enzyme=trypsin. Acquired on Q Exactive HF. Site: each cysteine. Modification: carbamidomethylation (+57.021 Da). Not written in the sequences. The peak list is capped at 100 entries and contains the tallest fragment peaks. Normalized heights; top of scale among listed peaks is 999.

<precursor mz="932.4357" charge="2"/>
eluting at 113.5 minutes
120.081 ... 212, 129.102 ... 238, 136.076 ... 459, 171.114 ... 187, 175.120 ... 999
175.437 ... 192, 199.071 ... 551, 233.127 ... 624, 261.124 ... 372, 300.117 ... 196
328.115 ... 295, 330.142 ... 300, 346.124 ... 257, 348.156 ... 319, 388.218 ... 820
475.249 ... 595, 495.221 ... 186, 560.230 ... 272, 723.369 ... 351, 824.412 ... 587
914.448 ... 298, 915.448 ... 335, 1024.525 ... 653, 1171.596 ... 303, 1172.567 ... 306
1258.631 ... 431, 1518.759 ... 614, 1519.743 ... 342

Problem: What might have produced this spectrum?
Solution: (+42.01)-SSEPYSFSLTTFSPSGK
Confidence in the match: very strong, 99%

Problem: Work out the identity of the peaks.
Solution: 388.218 = y4; 475.249 = y5; 723.369 = y7; 824.412 = y8; 1024.525 = y10; 1171.596 = y11; 1258.631 = y12; 346.124 = b3; 129.102 = y1-H2O; 199.071 = b2-H2O; 328.115 = b3-H2O; 233.127 = int(PY-CO); 261.124 = int(PY); 330.142 = int(PYS-H2O); 348.156 = int(PYS); 495.221 = int(PYSF); 120.081 = imm F; 136.076 = imm Y

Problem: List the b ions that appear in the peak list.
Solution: b3.

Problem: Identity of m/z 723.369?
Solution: The ion y7 gives the peak at m/z 723.369; it corresponds to the last 7 residues (TFSPSGK), charge 1+.

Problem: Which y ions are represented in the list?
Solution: y4, y5, y7, y8, y10, y11 and y12.